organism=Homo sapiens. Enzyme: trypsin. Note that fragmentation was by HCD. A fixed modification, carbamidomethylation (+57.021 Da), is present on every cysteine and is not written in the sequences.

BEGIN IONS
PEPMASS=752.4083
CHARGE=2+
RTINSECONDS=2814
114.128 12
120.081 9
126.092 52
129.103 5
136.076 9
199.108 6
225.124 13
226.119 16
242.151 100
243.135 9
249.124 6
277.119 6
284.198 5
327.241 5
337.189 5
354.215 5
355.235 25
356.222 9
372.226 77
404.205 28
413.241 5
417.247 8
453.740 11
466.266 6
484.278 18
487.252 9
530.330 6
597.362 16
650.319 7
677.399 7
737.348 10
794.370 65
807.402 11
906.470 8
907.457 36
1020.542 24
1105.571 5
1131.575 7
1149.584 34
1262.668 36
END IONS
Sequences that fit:
- (ac)-AKIELLGSYDPQK	probable, 95%
Chemical formula: C68H110N16O22; Cleavages seen: 9 of 12; Protein match: Low molecular weight phosphotyrosine protein phosphatase (ACP1, P24666); Protein's organism: Homo sapiens; Neutral mass: 1502.802 Da
What each peak is: 372.226 [y3]; 487.252 [y4]; 650.319 [y5]; 737.348 [y6]; 794.370 [y7]; 907.457 [y8]; 1020.542 [y9]; 1149.584 [y10]; 1262.668 [y11]; 242.151 [b2]; 355.235 [b3]; 484.278 [b4]; 597.362 [b5]; 129.103 [y1-H2O]; 354.215 [y3-H2O]; 1131.575 [y10-H2O]; 225.124 [b2-NH3]; 466.266 [b4-H2O]; 327.241 [a3]; 226.119 [int PQ]; 243.135 [int IE]; 284.198 [int LLG]; 356.222 [int IEL]; 413.241 [int ELLG]; 136.076 [Imm-Y]